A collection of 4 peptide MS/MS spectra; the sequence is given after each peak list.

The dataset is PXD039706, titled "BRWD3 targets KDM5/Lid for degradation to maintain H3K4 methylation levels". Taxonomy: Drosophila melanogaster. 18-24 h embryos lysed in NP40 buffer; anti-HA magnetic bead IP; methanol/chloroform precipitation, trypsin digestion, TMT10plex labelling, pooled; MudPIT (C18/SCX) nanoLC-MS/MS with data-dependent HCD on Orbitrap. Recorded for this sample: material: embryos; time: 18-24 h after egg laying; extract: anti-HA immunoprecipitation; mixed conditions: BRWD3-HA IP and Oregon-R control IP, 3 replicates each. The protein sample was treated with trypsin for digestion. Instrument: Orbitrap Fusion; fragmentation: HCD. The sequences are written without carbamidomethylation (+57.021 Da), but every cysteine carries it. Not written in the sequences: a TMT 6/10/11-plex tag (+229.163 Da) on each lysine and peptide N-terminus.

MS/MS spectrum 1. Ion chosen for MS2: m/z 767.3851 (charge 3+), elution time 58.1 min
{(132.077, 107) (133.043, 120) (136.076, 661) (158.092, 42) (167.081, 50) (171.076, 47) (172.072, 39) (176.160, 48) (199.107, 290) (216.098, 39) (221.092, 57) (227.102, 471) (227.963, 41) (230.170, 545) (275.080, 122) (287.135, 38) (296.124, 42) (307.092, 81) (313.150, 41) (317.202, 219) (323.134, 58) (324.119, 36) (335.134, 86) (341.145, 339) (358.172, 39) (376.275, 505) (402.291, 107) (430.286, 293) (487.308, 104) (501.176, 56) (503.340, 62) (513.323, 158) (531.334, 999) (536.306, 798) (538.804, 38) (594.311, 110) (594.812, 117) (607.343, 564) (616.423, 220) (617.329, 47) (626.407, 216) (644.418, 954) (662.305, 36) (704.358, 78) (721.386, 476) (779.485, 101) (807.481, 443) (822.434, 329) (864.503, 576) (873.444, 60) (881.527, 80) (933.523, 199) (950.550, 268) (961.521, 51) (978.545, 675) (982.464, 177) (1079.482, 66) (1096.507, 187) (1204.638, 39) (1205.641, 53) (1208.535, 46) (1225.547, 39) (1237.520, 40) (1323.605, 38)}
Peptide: SITIYGNPENCTNACK (prob. 99%)
Mass error: -0.3 ppm
Identified fragments: C(cam) immonium = 133.043, Y immonium = 136.076, GN internal = 172.072, PE-CO internal = 199.107, TN internal = 216.098, YG internal = 221.092, PE internal = 227.102, intact tag = 230.170, NC internal = 275.080, TNA internal = 287.135, b1 = 317.202, NPE-H2O internal = 323.134, YGN internal = 335.134, NPE internal = 341.145, y1 = 376.275, a2 = 402.291, b2 = 430.286, PENC internal = 501.176, a3 = 503.340, b3-H2O = 513.323, b3 = 531.334, y2 = 536.306, y3 = 607.343, a4 = 616.423, b4-H2O = 626.407, b4 = 644.418, y4-NH3 = 704.358, y4 = 721.386, a5 = 779.485, b5 = 807.481, y5 = 822.434, b6 = 864.503, a7 = 950.550, b7-NH3 = 961.521, b7 = 978.545, y6 = 982.464, y7-NH3 = 1079.482, y7 = 1096.507, b9 = 1204.638, b9 13C = 1205.641, y8 = 1225.547

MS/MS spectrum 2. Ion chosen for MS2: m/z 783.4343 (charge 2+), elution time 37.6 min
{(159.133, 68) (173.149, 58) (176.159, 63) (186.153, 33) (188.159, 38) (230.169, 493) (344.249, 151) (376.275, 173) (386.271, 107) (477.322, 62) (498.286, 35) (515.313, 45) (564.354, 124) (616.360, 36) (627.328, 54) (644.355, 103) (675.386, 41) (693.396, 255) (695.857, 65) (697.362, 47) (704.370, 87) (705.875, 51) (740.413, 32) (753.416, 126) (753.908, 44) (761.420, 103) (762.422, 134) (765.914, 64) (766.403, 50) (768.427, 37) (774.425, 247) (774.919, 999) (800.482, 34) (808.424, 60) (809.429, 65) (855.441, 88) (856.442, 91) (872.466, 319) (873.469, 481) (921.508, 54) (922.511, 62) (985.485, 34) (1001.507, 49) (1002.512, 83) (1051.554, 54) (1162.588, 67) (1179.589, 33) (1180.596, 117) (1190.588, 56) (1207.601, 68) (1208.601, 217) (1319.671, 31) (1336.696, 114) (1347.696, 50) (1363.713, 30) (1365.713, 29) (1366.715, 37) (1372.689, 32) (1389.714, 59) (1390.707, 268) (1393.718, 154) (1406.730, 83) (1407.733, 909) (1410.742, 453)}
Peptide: REEIDESTK isolated at M+1 (prob. 90%); else RIMQDTDTK (prob. 5%)
The evidence is split between these peptides.
Identified fragments (first sequence): intact tag = 230.169, y1 = 376.275, b1 = 386.271, y2 = 477.322, b2-NH3 = 498.286, b2 = 515.313, y3 = 564.354, a3 = 616.360, b3-NH3 = 627.328, b3 = 644.355, y4-H2O = 675.386, y4 = 693.396, b4-NH3 = 740.413, precursor-NH3 2+ = 774.425, y5 = 808.424, y5 13C = 809.429, b5-NH3 = 855.441, b5-NH3 13C = 856.442, b5 = 872.466, b5 13C = 873.469, y6 = 921.508, y6 13C = 922.511, b6 = 1001.507, b6 13C = 1002.512, y8 = 1179.589, y8 13C = 1180.596

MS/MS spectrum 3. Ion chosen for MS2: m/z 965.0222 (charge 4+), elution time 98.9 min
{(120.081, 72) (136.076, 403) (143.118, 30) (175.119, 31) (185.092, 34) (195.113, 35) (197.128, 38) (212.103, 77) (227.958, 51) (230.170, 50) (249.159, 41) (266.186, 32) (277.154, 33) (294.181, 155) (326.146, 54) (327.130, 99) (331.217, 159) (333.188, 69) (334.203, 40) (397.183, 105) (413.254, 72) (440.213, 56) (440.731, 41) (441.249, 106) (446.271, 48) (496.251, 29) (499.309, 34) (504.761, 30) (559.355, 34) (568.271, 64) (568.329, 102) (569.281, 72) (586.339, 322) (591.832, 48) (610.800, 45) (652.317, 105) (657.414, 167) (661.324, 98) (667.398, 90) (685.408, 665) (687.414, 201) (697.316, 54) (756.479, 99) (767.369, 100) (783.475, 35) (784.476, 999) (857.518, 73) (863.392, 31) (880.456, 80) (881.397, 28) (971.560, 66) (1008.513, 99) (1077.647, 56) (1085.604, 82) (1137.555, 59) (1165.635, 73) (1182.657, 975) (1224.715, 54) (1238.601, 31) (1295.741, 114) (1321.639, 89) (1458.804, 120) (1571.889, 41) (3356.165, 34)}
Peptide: TPASVVPPVFPNDLQETTYLYIPNNAVGAIIGTR (prob. 99%)
Mass error: -0.4 ppm
Identified fragments: F immonium = 120.081, Y immonium = 136.076, y1 = 175.119, PP internal = 195.113, VP internal = 197.128, PN internal = 212.103, intact tag = 230.170, YL-CO internal = 249.159, YL internal = 277.154, VPP internal = 294.181, PNN internal = 326.146, PND internal = 327.130, b1 = 331.217, y3 = 333.188, PNNA internal = 397.183, PNDL internal = 440.213, PPVF internal = 441.249, y4 = 446.271, PNNAV internal = 496.251, b3 = 499.309, y5 = 559.355, PNDLQ internal = 568.271, b4-H2O = 568.329, b4 = 586.339, y12 2+ = 591.832, a5 = 657.414, b5-H2O = 667.398, b5 = 685.408, y7 = 687.414, PNDLQE internal = 697.316, a6 = 756.479, b6 = 784.476, y9 = 857.518, y10 = 971.560, b9 = 1077.647, y11 = 1085.604, y12-NH3 = 1165.635, y12 = 1182.657, b10 = 1224.715, y13 = 1295.741, y14 = 1458.804, y15 = 1571.889

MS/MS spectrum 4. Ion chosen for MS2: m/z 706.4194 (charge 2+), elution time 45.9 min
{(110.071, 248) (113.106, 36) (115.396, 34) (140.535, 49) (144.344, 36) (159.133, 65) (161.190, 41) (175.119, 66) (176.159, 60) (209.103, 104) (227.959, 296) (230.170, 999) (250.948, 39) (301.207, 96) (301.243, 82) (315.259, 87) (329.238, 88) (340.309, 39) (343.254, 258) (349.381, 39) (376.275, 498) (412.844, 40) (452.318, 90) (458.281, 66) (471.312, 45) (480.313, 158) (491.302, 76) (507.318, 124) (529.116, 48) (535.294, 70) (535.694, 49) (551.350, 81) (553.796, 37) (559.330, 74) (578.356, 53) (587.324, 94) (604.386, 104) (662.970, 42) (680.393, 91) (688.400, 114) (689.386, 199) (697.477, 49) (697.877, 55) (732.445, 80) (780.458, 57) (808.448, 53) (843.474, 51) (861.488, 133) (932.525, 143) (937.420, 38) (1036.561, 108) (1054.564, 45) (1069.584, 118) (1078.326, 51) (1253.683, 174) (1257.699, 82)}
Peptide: LHAEQLDK (prob. 99%)
Mass error: +0.4 ppm
Identified fragments: H immonium = 110.071, intact tag = 230.170, a1 = 315.259, b1 = 343.254, y1 = 376.275, a2 = 452.318, b2 = 480.313, y2 = 491.302, y7 2+ = 535.294, b3 = 551.350, y3 = 604.386, b4 = 680.393, y4 = 732.445, a5 = 780.458, b5 = 808.448, y5-H2O = 843.474, y5 = 861.488, y6 = 932.525, b7 = 1036.561, y7 = 1069.584